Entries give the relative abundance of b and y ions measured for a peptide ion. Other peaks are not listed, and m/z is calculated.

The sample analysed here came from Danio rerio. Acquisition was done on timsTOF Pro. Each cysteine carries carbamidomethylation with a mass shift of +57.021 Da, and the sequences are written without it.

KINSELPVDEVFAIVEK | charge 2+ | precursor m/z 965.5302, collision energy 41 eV
276.155 78 y2
356.229 14 b3
375.224 84 y3
443.261 38 b4
488.308 38 y4
559.345 100 y5
572.304 35 b5
685.388 87 b6
706.413 29 y6
805.482 38 y7
881.509 79 b8
934.524 14 y8
996.536 16 b9
1049.551 14 y9
1148.620 14 y10
1224.647 92 b11
1245.672 32 y11
1371.715 35 b12

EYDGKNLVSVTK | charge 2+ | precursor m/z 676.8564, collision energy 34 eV
248.160 37 y2
293.113 22 b2
347.229 91 y3
408.140 38 b3
434.261 100 y4
465.162 38 b4
533.329 32 y5
593.257 28 b5
646.413 50 y6
707.299 23 b6
760.456 57 y7
820.384 19 b7
888.551 33 y8
919.452 48 b8
945.573 18 y9
1006.484 9 b9
1060.600 56 y10
1105.552 9 b10
1206.600 8 b11

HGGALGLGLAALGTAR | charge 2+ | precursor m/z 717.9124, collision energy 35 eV
195.088 100 b2
252.109 50 b3
323.146 91 b4
347.204 55 y3
404.225 37 y4
436.230 53 b5
493.252 58 b6
517.309 91 y5
588.346 72 y6
606.336 12 b7
659.383 50 y7
663.357 44 b8
772.468 31 y8
776.441 50 b9
829.489 73 y9
847.478 37 b10
918.516 13 b11
942.573 47 y10
999.595 35 y11
1031.600 12 b12
1112.679 13 y12
1183.716 12 y13
1240.737 32 y14
1297.759 26 y15

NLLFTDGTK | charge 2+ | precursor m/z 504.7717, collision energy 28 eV
228.134 51 b2
248.160 20 y2
305.182 100 y3
341.218 14 b3
420.209 96 y4
521.257 67 y5
668.325 27 y6
781.409 20 y7
894.493 15 y8

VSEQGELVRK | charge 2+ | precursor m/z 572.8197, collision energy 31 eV
303.214 18 y2
316.150 36 b3
402.282 20 y3
444.209 19 b4
501.230 9 b5
515.366 23 y4
630.273 3 b6
644.409 29 y5
701.430 100 y6
743.357 7 b7
829.489 40 y7
958.532 28 y8
1045.564 34 y9

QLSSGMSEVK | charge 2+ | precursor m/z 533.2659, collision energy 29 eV
246.181 100 y2
375.224 100 y3
462.256 59 y4
593.296 43 y5
604.276 41 b6
650.318 18 y6
737.350 77 y7
824.382 61 y8
937.466 57 y9

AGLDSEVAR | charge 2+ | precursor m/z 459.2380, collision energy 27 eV
246.156 29 y2
345.224 9 y3
357.177 76 b4
474.267 36 y4
561.299 84 y5
676.326 100 y6
789.410 25 y7
846.432 52 y8

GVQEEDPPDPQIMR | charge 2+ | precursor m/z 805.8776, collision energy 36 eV
285.156 68 b3
306.159 100 y2
414.198 36 b4
419.243 53 y3
543.241 31 b5
547.302 13 y4
644.355 39 y5
658.268 28 b6
755.321 26 b7
759.382 24 y6
852.373 10 b8
856.435 86 y7
953.487 23 y8
967.400 29 b9
1064.453 13 b10
1068.514 26 y9
1197.557 32 y10
1326.599 10 y11

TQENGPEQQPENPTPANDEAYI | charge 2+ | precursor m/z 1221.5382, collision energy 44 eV
295.165 17 y2
359.156 32 b3
366.202 25 y3
473.199 77 b4
495.245 52 y4
530.221 42 b5
610.272 68 y5
627.273 54 b6
724.315 15 y6
756.316 100 b7
795.352 30 y7
884.374 28 b8
892.405 48 y8
993.452 61 y9
1012.433 27 b9
1090.505 31 y10
1204.548 44 y11
1352.571 14 b12
1430.643 14 y13

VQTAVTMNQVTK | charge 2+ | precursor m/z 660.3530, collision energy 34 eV
228.134 57 b2
248.160 15 y2
329.182 100 b3
347.229 47 y3
400.219 24 b4
475.287 45 y4
499.287 34 b5
589.330 94 y5
600.335 15 b6
720.371 49 y6
731.376 33 b7
821.419 77 y7
845.419 54 b8
920.487 92 y8
991.524 29 y9
1092.572 60 y10
1173.593 5 b11

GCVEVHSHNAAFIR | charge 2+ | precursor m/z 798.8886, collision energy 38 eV
218.059 17 b2
288.203 12 y2
317.128 38 b3
435.271 16 y3
446.170 59 b4
506.309 16 y4
545.239 16 b5
577.346 15 y5
682.298 30 b6
691.389 54 y6
769.330 5 b7
828.448 41 y7
906.389 11 b8
915.480 100 y8
1020.432 2 b9
1052.538 47 y9
1091.469 5 b10
1151.607 6 y10
1162.506 9 b11
1280.649 6 y11
1309.574 5 b12
1379.718 4 y12
1422.658 3 b13